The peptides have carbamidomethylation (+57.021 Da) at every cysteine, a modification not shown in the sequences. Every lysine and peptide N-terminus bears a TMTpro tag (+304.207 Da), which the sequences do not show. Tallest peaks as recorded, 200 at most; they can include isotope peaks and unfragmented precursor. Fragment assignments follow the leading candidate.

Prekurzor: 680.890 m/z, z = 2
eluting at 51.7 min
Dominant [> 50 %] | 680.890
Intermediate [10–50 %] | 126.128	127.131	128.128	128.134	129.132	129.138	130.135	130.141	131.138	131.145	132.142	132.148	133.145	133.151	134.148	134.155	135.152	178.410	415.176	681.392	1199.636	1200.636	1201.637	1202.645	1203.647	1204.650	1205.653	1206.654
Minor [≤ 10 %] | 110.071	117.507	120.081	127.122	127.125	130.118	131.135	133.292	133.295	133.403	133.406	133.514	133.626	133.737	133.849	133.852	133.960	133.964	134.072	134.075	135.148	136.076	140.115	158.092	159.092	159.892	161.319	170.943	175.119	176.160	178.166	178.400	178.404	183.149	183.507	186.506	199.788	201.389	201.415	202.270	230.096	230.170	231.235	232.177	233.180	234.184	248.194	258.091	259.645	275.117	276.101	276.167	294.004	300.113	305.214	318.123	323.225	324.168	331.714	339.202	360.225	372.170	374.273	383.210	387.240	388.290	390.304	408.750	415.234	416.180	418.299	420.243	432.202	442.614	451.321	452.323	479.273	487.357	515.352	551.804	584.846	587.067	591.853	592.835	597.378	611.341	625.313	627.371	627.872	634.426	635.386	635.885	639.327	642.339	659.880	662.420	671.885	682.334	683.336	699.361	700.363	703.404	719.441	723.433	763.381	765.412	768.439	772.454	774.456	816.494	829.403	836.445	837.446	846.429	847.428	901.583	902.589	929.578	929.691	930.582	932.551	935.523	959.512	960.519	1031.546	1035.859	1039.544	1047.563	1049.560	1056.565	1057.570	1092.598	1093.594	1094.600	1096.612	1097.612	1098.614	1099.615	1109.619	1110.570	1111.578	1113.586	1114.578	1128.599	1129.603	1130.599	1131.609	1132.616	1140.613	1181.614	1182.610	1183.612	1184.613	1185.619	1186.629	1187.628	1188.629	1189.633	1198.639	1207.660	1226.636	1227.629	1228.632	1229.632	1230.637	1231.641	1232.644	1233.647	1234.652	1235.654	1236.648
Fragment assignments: 175.119: y1 | 432.202: y3 | 642.339: y5 | 699.361: y6 | 846.429: y7 | 959.512: y8 | 515.352: b2 | 662.420: b3 | 719.441: b4 | 816.494: b5 | 929.578: b6 | 158.092: y1-NH3 | 318.123: y2-NH3 | 415.176: y3-NH3 | 625.313: y5-NH3 | 829.403: y7-NH3 | 374.273: a1 | 487.357: a2 | 634.426: a3 | 901.583: a6 | 671.885: precursor-H2O^2+ | 680.890: precursor^2+ | 415.234: int LFGP | 120.081: imm. F | 305.214: intact tag | 126.128: tag reporter | 127.122: tag reporter | 127.125: tag reporter | 127.131: tag reporter | 128.128: tag reporter | 128.134: tag reporter | 129.132: tag reporter | 129.138: tag reporter | 130.135: tag reporter | 130.141: tag reporter | 131.135: tag reporter | 131.138: tag reporter | 131.145: tag reporter | 132.142: tag reporter | 132.148: tag reporter | 133.145: tag reporter | 133.151: tag reporter | 134.148: tag reporter | 134.155: tag reporter | 135.148: tag reporter | 135.152: tag reporter | 416.180: y3-NH3 iso1 | 681.392: precursor^2+ iso1 | 700.363: y6 iso1 | 847.428: y7 iso1 | 902.589: a6 iso1 | 930.582: b6 iso1 | 960.519: y8 iso1
Best match: PLFGPLPCR
Chance of being right: 99%
Modifications: only the fixed ones; Explained intensity: 54%; Bonds covered: 7 of 8; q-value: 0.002; Organism: Homo sapiens; Measured neutral mass: 1359.765 Da; Residues the ladder does not order: P7-C8

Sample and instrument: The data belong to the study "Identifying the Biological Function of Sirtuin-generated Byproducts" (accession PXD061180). Organism: Homo sapiens. Experimental condition: strain: HCT116; material: cell lysate; extract: soluble fraction after 48-58 °C heat gradient; multiplexed treatments: water control, O-acetyl-ADP-ribose, ADP-ribose, nicotinamide, NAD, AMP (1 mM each). The proteins underwent trypsin digestion. The mass spectrometer used was Orbitrap Fusion Lumos, with HCD as the fragmentation method.